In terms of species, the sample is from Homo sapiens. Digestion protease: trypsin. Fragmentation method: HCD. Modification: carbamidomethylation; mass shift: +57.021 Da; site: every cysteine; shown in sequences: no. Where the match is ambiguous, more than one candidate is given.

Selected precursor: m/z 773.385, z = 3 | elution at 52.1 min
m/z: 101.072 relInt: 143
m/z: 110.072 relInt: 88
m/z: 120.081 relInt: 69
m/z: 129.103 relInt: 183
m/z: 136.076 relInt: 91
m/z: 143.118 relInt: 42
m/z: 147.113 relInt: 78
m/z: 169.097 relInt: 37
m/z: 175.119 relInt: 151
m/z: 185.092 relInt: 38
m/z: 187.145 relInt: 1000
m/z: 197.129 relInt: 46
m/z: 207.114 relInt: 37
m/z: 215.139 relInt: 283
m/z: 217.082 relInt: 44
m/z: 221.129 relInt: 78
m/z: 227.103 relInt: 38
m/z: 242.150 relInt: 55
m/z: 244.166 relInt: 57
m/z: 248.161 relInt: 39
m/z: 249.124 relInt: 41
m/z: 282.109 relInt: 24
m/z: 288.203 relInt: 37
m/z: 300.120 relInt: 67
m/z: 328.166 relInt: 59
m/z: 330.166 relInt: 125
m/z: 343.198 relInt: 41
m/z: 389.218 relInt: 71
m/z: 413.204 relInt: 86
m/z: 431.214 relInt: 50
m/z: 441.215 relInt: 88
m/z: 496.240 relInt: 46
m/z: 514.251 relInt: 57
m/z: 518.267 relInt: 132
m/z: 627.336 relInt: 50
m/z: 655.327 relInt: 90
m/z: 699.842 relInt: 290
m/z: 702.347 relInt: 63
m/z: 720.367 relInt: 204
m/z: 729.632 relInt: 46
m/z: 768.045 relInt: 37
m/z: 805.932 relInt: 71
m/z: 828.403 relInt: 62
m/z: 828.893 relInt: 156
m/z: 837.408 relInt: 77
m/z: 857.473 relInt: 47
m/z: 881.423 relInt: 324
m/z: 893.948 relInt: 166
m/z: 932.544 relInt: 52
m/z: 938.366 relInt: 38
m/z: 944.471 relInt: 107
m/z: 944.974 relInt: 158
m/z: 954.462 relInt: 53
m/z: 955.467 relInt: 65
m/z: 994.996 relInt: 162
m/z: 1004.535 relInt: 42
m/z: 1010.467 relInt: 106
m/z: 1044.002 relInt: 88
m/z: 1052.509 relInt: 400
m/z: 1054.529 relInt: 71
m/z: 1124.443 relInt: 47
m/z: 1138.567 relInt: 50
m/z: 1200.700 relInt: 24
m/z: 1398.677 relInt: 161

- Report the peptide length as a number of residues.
  Residues: 20.

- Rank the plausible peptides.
  TLDTTLQFPYKEPEHSAGQR [0.99]

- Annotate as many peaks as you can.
  101.072 = imm(Q), 110.072 = imm(H), 120.081 = imm(F), 136.076 = imm(Y), 175.119 = y1, 187.145 = a2, 197.129 = b2-H2O, 215.139 = b2, 217.082 = internal DT, 227.103 = internal EP, 242.150 = internal LQ, 328.166 = y6²⁺, 330.166 = b3, 343.198 = internal TLQ, 389.218 = internal LQF, 413.204 = b4-H2O, 431.214 = b4, 441.215 = y8²⁺, 514.251 = b5-H2O, 518.267 = y5, 627.336 = b6-H2O, 655.327 = y6, 699.842 = y12²⁺, 828.403 = y14-H2O²⁺, 828.893 = y14-NH3²⁺, 837.408 = y14²⁺, 881.423 = y8, 893.948 = y15²⁺, 994.996 = y17²⁺, 1010.467 = y9, 1044.002 = y18-NH3²⁺, 1052.509 = y18²⁺, 1138.567 = y10, 1398.677 = y12